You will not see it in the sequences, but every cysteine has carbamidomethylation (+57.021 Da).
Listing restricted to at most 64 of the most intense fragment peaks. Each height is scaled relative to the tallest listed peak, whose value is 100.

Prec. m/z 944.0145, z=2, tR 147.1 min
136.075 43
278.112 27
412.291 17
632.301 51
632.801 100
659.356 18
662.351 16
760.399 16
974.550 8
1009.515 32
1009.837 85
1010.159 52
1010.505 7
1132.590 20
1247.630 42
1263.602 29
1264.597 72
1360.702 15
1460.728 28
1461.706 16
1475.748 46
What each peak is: 659.356: y6, 760.399: y7, 974.550: y9, 1132.590: y11, 1247.630: y12, 1360.702: y13, 1475.748: y14, 412.291: b4
Candidates:
* KALVDLDSATLTGPQMVK | medium
* KALVDLDSTALTGPQMVK | very low
Different peptides fit this precursor.
Measured neutral mass: 1886.014 Da

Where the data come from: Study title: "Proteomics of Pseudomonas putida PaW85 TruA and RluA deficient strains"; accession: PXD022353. The sample material stems from Pseudomonas putida KT2440. Sample details: strain: PaW85 (KT2440 isogenic); material: whole cells; genotype: wild type; medium: M9 glucose + casamino acids; time: mid-log phase. Enzyme used for proteolysis: trypsin. The experiment used LTQ Orbitrap XL as its mass spectrometer.